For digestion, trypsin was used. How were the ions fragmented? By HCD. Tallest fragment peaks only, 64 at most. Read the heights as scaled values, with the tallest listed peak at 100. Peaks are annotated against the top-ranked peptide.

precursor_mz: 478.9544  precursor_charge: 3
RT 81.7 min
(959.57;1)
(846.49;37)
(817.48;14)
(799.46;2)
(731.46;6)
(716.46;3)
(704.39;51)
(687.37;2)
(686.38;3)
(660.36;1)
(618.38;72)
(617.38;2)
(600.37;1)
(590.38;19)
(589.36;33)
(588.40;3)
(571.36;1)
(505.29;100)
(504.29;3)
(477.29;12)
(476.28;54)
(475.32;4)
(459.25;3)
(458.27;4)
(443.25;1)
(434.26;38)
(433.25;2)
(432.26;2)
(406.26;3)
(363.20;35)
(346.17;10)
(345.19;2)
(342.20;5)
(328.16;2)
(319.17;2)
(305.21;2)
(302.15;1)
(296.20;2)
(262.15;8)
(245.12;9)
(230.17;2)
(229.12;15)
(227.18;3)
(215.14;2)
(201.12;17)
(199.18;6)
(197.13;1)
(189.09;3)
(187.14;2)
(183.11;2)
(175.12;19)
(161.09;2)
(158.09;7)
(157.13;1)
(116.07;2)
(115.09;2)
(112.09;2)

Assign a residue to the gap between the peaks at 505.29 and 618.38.
Measured gap 113.09 versus residue mass 113.08: a match to leucine or isoleucine (L/I).

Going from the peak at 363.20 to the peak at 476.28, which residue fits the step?
The peaks are 113.08 apart, matching leucine or isoleucine (L/I) with residue mass 113.08.

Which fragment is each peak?
m/z 175.12: y1 +R
m/z 262.15: y2 +S
m/z 363.20: y3 +T
m/z 476.28: y4 +I
m/z 589.36: y5 +I
m/z 704.39: y6 +D
m/z 817.48: y7 +L
m/z 434.26: b1 +(+304.21)-E
m/z 505.29: b2 +A
m/z 618.38: b3 +I
m/z 731.46: b4 +L
m/z 846.49: b5 +D
m/z 959.57: b6 +I
m/z 158.09: y1-NH3
m/z 245.12: y2-NH3
m/z 345.19: y3-H2O
m/z 346.17: y3-NH3
m/z 458.27: y4-H2O
m/z 459.25: y4-NH3
m/z 571.36: y5-H2O
m/z 686.38: y6-H2O
m/z 687.37: y6-NH3
m/z 799.46: y7-H2O
m/z 600.37: b3-H2O
m/z 406.26: a1
m/z 590.38: a3
m/z 161.09: int(TS-CO)
m/z 187.14: int(IT-CO)
m/z 189.09: int(TS)
m/z 197.13: int(IT-H2O)
m/z 199.18: int(IL-CO)
m/z 201.12: int(LD-CO)
m/z 215.14: int(IT)
m/z 227.18: int(IL)
m/z 229.12: int(LD)
m/z 342.20: int(ILD)
m/z 443.25: int(DIIT)
m/z 112.09: imm. R-NH3
m/z 305.21: tag ion

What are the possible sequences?
(+304.21)-EAILDIITSR
Est. probability: 0.99
Close rivals: nothing close

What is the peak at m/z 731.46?
The m/z 731.46 peak is b4, meaning the first 4 residues (EAIL), charge 1+.

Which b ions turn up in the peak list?
b1, b2, b3, b4, b5 and b6.